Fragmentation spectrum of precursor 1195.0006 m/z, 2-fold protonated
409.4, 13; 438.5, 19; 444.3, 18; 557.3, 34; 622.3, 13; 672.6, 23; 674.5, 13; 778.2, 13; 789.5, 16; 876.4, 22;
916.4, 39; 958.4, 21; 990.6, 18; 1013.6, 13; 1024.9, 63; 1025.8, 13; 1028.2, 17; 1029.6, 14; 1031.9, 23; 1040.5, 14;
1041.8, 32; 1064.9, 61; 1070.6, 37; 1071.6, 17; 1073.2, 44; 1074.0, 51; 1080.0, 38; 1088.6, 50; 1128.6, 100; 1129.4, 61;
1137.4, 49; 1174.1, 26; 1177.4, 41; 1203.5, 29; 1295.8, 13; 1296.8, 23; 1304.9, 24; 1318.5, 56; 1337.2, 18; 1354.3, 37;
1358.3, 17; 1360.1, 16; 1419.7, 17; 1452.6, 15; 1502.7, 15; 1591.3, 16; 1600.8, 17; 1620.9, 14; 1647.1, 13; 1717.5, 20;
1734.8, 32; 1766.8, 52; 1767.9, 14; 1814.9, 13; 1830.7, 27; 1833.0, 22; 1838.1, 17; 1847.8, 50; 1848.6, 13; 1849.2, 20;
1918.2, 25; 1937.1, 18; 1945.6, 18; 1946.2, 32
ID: DKPLATYS[Phospho]DDGDDEDDLPLSK [85%]; else DKPLAT[Phospho]YSDDGDDEDDLPLSK [10%]
Modifications: phosphorylation on S8; Elemental formula: C97H150N23O45P; Theoretical neutral mass: 2387.9894 Da; Error: -1.1 ppm; Explained intensity: 38%; Cleavages seen: 11 of 20; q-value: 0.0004
Peaks accounted for (best match): y18++ (1024.9) | y12+ (1318.5) | y16-H3PO4+ (1766.8) | b10-H3PO4+ or y20-H3PO4++ (1088.6) | b17-H3PO4+ (1847.8) | y20++ (1137.4) | b20-H3PO4++ (1073.2) | y8+ (916.4) | y5+ (557.3) | b16-H3PO4+ (1734.8) | y11+ (1203.5) | b15+ (1717.5) | y4+ (444.3) | b17+ (1945.6) | b12+ (1358.3) | b7+ (789.5) | y14-H3PO4+ (1502.7) | y16-H3PO4+ iso1 (1767.9) | b19-H3PO4++ (1029.6) | b11++ (622.3) | b17-H3PO4+ iso1 (1848.6)

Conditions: Phosphopeptide-enriched digests of Chlamydomonas cells analysed by LC-MS/MS on an LTQ Orbitrap. The sample: organism: Chlamydomonas reinhardtii; material: cells; medium: photoautotrophic, nitrogen-deficient, air with 5% CO2. The digesting enzyme was trypsin. Instrument | LTQ Orbitrap. Low-resolution MS/MS; allow 0.5 m/z on fragment masses.